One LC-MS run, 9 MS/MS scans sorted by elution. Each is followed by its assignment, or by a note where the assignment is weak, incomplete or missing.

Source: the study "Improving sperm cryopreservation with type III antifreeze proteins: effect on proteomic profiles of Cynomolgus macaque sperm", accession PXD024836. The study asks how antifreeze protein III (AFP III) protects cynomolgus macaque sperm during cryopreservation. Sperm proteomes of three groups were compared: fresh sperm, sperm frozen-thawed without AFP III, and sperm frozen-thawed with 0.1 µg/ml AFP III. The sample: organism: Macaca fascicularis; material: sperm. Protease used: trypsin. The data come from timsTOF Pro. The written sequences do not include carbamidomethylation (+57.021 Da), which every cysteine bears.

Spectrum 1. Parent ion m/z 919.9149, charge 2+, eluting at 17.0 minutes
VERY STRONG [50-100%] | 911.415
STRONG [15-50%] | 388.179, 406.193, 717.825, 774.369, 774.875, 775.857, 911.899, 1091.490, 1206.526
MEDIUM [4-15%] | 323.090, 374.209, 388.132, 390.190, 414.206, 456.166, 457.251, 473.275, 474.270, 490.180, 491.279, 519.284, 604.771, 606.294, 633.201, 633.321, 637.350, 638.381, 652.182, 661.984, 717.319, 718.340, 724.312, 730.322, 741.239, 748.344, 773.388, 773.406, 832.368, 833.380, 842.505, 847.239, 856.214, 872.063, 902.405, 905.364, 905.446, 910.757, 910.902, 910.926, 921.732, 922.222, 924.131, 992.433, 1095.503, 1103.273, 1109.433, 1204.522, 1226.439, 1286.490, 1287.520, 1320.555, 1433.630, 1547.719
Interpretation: EYILNDTGCHYVGAAR - very likely
Calculated monoisotopic mass: 1837.8417 Da
Fragment annotation: 374.209 y4, 388.179 b3-H2O, 406.193 b3, 473.275 y5, 491.279 a4, 519.284 b4, 633.321 b5, 717.319 y13^2, 724.312 b12-H2O^2, 730.322 b6-H2O, 748.344 b6, 773.406 y7, 832.368 b7-NH3, 910.926 parent-H2O^2, 911.415 parent-NH3^2, 1091.490 y10, 1206.526 y11, 1320.555 y12, 1433.630 y13

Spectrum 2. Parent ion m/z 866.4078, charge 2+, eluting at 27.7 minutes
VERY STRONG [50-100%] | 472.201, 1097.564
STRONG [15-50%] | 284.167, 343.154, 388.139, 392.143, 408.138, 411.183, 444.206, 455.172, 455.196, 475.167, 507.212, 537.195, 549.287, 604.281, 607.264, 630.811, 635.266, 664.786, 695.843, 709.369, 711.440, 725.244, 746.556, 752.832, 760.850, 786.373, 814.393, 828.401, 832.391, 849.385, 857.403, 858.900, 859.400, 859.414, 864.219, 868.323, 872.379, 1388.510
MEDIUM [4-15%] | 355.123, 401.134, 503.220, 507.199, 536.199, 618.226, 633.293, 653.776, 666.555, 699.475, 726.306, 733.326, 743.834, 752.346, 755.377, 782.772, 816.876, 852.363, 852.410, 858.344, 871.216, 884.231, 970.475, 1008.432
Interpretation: VQDEYPQFQEALHK - very likely
Calculated monoisotopic mass: 1730.8264 Da
Fragment annotation: 284.167 y2, 343.154 b3, 408.138 internal DEY, 444.206 a4, 455.172 b4-NH3, 472.201 b4, 549.287 y9^2, 607.264 a5, 618.226 b5-NH3, 630.811 y10^2, 635.266 b5, 743.834 y12-H2O^2, 816.876 y13^2, 857.403 parent-H2O^2, 1097.564 y9

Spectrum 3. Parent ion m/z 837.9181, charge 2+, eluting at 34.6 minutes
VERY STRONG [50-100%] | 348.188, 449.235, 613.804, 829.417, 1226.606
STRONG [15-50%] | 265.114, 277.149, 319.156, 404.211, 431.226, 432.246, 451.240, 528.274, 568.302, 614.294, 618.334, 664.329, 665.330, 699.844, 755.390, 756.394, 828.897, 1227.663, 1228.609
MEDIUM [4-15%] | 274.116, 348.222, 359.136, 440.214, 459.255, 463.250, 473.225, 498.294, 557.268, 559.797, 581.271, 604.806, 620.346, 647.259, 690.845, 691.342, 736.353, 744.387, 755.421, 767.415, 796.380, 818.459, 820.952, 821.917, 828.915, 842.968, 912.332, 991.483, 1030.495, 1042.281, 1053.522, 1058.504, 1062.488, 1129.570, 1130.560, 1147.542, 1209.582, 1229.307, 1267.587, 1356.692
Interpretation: YLATPCTLHSVIDGK - near certain
Calculated monoisotopic mass: 1673.8447 Da
Fragment annotation: 277.149 b2, 319.156 y3, 348.188 b3, 359.136 internal TPC, 431.226 b4-H2O, 432.246 y4, 449.235 b4, 528.274 b5-H2O, 604.806 y11-H2O^2, 613.804 y11^2, 618.334 y6, 664.329 y12^2, 690.845 y13-H2O^2, 691.342 y13-NH3^2, 699.844 y13^2, 736.353 b13^2, 755.390 y7, 756.394 y14^2, 828.915 parent-H2O^2, 829.417 parent-NH3^2, 1129.570 y10, 1209.582 y11-NH3, 1226.606 y11, 1356.692 b12

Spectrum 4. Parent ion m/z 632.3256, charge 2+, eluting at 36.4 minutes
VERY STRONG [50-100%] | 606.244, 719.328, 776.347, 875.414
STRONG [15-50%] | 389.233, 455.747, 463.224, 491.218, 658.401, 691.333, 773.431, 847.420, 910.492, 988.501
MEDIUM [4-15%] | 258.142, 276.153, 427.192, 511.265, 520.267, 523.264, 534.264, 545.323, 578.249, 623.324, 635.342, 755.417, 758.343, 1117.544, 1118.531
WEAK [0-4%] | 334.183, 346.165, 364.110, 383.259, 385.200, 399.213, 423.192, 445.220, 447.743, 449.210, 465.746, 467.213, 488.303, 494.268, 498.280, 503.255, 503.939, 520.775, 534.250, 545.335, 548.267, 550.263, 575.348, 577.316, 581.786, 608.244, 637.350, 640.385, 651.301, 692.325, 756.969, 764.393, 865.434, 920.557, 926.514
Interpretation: (-17.03)-QLEHDIGVIEK - near certain
Calculated monoisotopic mass: 1262.6507 Da
Fragment annotation: 258.142 y2-H2O, 276.153 y2, 383.259 internal IGVI, 389.233 y3, 423.192 internal HDIG, 455.747 y8^2, 463.224 a4, 488.303 y4, 491.218 b4, 511.265 y9-H2O^2, 520.267 y9^2, 545.323 y5, 550.263 b10-H2O^2, 578.249 a5, 606.244 b5, 623.324 parent-H2O^2, 658.401 y6, 691.333 a6, 719.328 b6, 755.417 y7-H2O, 758.343 b7-H2O, 773.431 y7, 776.347 b7, 847.420 a8, 875.414 b8, 910.492 y8, 988.501 b9, 1117.544 b10

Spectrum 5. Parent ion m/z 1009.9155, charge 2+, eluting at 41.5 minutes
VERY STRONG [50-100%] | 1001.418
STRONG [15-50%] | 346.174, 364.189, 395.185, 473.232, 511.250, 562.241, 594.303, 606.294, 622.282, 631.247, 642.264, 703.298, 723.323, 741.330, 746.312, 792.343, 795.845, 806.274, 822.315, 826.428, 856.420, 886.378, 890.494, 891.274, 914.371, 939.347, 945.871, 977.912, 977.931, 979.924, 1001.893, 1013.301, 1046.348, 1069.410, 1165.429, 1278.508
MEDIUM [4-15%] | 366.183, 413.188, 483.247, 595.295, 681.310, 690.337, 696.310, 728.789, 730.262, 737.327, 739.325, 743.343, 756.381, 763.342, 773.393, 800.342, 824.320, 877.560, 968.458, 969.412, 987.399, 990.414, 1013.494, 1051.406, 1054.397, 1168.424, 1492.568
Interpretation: FTYVTELNNDMEMM(+15.99)HK - toss-up; alternatively FTYVTELNNDMEM(+15.99)MHK - long shot
Fragment annotation (first sequence): 511.250 b4, 562.241 y4, 631.247 y10-NH3^2, 723.323 b6-H2O, 741.330 b6, 822.315 y6, 968.458 b8, 977.931 parent-CH4SO^2, 1001.418 parent-NH3^2, 1051.406 y8, 1165.429 y9, 1278.508 y10

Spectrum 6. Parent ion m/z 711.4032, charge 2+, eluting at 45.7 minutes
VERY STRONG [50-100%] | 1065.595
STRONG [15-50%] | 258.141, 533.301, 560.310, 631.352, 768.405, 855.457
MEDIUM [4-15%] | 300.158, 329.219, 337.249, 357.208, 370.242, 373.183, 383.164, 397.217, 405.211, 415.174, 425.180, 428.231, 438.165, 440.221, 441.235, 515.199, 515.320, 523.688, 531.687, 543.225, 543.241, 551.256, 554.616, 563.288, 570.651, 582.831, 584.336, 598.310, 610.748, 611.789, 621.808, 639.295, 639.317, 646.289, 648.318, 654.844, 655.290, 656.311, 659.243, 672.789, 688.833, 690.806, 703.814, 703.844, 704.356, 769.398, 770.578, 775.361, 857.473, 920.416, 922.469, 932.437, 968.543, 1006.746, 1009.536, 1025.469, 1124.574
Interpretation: TVGVPLPQDVIQR - very likely
Calculated monoisotopic mass: 1420.8038 Da
Fragment annotation: 258.141 b3, 357.208 b4, 428.231 y7^2, 515.320 y4, 533.301 y9^2, 582.831 y10^2, 855.457 y7, 968.543 y8, 1065.595 y9

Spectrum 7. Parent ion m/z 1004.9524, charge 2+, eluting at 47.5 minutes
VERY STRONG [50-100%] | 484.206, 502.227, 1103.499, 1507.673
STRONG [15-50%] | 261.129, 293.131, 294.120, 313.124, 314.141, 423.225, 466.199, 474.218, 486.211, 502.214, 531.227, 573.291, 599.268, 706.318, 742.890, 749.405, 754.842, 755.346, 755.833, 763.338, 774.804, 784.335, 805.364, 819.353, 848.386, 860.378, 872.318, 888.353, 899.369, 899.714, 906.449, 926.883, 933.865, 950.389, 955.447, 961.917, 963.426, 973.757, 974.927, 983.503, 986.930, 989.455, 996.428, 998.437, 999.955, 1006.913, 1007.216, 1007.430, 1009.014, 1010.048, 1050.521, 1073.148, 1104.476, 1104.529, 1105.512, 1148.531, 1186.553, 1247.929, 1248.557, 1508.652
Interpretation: AGGGASTPYGSPFDTGYTFR - very likely
Calculated monoisotopic mass: 2007.8963 Da
Fragment annotation: 314.141 b5, 423.225 y3, 484.206 b7-H2O, 502.227 b7, 599.268 b8, 819.353 b10, 848.386 y15^2, 996.428 parent-NH3^2, 1103.499 y9, 1507.673 y13

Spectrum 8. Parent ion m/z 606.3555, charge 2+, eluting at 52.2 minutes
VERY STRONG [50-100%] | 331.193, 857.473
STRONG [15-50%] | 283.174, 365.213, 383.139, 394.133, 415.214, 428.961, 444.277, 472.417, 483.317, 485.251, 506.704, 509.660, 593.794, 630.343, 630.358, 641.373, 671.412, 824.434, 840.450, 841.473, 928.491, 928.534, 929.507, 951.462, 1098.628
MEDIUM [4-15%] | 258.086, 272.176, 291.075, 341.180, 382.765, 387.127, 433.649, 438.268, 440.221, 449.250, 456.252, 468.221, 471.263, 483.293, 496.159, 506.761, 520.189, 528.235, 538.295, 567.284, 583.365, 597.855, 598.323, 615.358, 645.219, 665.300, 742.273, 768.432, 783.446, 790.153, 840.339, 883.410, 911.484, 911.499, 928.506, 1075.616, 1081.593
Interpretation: IGIAQVWLPSK - near certain
Calculated monoisotopic mass: 1210.7074 Da
Fragment annotation: 331.193 y3, 365.213 y6^2, 444.277 y4, 456.252 y8-NH3^2, 483.293 b5, 597.855 parent-NH3^2, 630.358 y5, 768.432 b7, 840.450 y7-NH3, 857.473 y7, 911.499 y8-NH3, 928.534 y8, 1081.593 y10-NH3, 1098.628 y10

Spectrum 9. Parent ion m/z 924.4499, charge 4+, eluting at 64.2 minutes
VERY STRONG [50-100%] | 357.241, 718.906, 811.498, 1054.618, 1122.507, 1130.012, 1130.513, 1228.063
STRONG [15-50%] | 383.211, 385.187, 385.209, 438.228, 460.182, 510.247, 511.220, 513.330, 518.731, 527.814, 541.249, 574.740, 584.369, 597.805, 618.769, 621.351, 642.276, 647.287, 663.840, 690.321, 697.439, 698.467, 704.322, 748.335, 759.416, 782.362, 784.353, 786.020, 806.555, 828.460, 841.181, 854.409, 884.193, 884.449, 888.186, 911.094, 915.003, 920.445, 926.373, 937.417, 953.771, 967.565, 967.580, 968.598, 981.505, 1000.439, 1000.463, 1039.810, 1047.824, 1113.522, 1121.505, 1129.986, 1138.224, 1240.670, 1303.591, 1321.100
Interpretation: LGIHSESCHGWILGEHGDSSVPVWSGVNIAGVPLK - very likely
Calculated monoisotopic mass: 3693.8362 Da
Fragment annotation: 357.241 y3, 511.220 b9^2, 513.330 y5, 527.814 y11^2, 584.369 y6, 718.906 y14^2, 786.020 b22^3, 811.498 y8, 967.580 y10, 1054.618 y11, 1113.522 b32^3, 1130.012 b21^2, 1130.513 b21^2 isotope, 1228.063 b23^2, 1321.100 b24^2